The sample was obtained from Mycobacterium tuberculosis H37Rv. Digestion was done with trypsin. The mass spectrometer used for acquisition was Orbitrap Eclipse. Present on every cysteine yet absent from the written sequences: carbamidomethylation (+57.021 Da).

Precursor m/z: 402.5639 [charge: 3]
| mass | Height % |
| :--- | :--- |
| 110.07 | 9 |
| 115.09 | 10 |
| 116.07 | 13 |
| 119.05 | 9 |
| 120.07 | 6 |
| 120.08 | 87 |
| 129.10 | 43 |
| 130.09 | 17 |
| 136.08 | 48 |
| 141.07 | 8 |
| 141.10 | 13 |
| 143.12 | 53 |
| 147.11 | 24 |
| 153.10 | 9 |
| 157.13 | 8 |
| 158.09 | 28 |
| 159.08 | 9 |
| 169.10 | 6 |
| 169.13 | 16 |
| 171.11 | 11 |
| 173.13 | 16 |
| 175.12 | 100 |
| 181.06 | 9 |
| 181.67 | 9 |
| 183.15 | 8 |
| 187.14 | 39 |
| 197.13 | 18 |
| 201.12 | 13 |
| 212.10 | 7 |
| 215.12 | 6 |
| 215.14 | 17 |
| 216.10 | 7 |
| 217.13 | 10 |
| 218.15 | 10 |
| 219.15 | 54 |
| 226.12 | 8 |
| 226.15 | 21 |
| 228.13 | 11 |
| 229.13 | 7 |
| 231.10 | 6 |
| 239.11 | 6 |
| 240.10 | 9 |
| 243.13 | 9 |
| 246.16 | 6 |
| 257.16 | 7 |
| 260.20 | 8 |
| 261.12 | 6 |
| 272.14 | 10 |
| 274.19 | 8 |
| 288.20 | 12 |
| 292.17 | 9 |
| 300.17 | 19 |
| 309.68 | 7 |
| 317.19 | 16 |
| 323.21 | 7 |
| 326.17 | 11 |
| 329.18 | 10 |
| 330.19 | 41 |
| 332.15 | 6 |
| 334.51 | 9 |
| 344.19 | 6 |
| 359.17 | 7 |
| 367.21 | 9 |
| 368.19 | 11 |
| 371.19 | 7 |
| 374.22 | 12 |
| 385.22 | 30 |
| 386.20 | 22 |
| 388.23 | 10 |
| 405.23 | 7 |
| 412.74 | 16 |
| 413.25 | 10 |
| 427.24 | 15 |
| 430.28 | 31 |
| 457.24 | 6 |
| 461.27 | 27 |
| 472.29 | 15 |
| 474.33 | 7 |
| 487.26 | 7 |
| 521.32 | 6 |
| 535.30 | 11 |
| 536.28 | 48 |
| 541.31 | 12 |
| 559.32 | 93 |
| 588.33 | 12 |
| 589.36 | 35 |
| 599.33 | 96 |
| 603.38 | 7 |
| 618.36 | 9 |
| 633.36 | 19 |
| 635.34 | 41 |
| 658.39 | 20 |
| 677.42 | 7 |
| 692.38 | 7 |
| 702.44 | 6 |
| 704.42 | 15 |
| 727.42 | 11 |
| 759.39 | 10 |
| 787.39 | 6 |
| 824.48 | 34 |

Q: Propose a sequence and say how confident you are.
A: GLNPPKPQAAGR (0.99)

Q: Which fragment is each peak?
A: 143.12 a2 | 153.10 b2-H2O | 158.09 y1-NH3 | 171.11 b2 | 175.12 y1 | 215.12 y2-NH3 | 257.16 a3 | 300.17 y6 2+ | 323.21 int. PPK | 368.19 int. PQAA | 374.22 y4 | 412.74 y8 2+ | 461.27 y9 2+ | 599.33 y6 | 727.42 y7 | 824.48 y8

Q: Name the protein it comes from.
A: Antitoxin VapB43 (vapB43, P9WL41), residues 37 to 48.

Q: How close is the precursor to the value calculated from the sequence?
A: That is an error of +1.8 ppm, since the calculated m/z is 402.5632.

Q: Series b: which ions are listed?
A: b2.

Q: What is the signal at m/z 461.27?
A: The m/z 461.27 peak is y9 2+, meaning the last 9 residues (PPKPQAAGR), charge 2+.